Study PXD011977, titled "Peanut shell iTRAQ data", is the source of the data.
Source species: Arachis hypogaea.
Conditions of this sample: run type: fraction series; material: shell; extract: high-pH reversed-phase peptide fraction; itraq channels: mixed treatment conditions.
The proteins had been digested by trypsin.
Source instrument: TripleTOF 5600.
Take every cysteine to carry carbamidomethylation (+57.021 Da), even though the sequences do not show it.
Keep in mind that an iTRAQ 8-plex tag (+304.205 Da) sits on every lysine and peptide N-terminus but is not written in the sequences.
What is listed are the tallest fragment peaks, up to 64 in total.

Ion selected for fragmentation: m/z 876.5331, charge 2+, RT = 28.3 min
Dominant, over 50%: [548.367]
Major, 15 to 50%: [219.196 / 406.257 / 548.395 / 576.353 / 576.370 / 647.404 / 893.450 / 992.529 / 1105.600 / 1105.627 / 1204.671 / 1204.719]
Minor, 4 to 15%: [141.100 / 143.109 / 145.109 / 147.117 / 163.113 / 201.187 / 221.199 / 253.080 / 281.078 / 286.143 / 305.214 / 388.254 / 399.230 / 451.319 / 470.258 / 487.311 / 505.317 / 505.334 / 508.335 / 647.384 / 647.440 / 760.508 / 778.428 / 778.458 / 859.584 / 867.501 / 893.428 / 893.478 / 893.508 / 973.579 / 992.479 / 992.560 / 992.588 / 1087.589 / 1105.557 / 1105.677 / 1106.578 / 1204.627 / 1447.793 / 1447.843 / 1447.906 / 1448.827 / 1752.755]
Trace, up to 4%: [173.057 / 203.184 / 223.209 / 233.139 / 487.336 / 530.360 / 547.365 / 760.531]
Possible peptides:
1. TVAAMDVLVPK - very strong, 99%
Error: +2.3 ppm
Bonds covered: 10 of 10
Neutral mass: 1751.052 Da
Order not shown by the fragments: none
Identified fragments:
451.32 → y1
548.37 → y2
647.44 → y3
760.53 → y4
859.58 → y5
1105.68 → y7
406.26 → b1
505.33 → b2
576.37 → b3
647.40 → b4
778.46 → b5
893.48 → b6
992.53 → b7
1105.63 → b8
1204.67 → b9
530.36 → y2-H2O
487.31 → b2-H2O
305.21 → cleaved tag